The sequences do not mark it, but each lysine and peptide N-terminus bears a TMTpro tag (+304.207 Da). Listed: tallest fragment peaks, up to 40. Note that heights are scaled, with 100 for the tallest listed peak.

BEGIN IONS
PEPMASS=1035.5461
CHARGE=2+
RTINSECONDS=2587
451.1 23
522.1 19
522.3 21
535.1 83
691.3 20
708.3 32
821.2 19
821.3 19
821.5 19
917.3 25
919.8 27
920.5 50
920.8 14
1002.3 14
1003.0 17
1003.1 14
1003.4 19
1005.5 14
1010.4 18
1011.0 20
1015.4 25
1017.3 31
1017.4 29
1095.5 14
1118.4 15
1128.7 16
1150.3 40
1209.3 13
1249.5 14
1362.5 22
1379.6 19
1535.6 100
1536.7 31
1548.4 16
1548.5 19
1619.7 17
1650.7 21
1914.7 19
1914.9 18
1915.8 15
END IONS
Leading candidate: DDPSQSTN(+0.98)VLGEAK
Estimated confidence: fairly confident
Not ruled out: DDPSQ(+0.98)STNVLGEAK [doubtful]
The fragments leave the site open.
Elemental formula: C75[13C]14H146N18[15N]4O33; Calculated monoisotopic mass: 2069.0774 Da; Mass error: +0.1 ppm; Backbone bonds with an ion: 7 of 13; Protein: Immunoglobulin G-binding protein A (spa, P38507); Protein positions: 131-144; Taxon: Staphylococcus aureus; Neutral mass: 2069.078 Da
Matched peaks for the first candidate: y1 451.1 | y2 522.3 | b2 535.1 | y4-17 or a4 691.3 | y4 708.3 | y5 821.2 | b6-17 917.3 | y6 920.5 | b7-18 1017.3 | y8-18 1118.4 | b8 1150.3 | b9 1249.5 | b10 1362.5 | y12 1535.6 | y12 13C 1536.7 | b12 1548.5 | b13 1619.7 | y13 1650.7

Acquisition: The sample comes from Homo sapiens. Proteolysis was carried out with trypsin. Instrument used: Orbitrap Fusion Lumos. Fragmentation used: CID. Expect fragment mass errors of up to 0.5 m/z.